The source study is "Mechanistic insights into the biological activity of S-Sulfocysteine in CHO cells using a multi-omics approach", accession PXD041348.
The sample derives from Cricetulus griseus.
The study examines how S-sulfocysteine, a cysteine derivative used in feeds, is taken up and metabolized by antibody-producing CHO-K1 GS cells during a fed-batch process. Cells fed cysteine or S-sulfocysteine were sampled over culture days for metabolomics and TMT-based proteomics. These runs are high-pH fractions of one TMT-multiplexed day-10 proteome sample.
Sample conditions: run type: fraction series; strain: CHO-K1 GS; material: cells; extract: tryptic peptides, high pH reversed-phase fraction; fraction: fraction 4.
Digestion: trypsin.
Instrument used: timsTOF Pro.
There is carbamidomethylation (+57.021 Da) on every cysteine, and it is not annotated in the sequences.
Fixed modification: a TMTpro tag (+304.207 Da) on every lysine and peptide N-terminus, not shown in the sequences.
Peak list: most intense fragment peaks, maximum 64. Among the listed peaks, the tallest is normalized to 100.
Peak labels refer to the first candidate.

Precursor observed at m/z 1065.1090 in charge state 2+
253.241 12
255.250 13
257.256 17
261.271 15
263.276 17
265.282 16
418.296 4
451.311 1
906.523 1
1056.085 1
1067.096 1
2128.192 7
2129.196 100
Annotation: 418.296 b1, 451.311 y1, 906.523 b5, 1056.085 prec-H2O++, 2129.196 prec
Best match: IPDYIWLGLDGMK, 90%
Modified residues: only the fixed ones | Chemical formula: C88[13C]14H159N17[15N]4O25S | Calculated monoisotopic mass: 2128.1888 Da | Explained intensity: 52% | Backbone bonds with an ion: 3 of 12 | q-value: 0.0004 | Protein match: Terpene cyclase/mutase family member (Lss, G3H8Y0) | Residues whose order the peaks leave open: P2-I5, W6-M12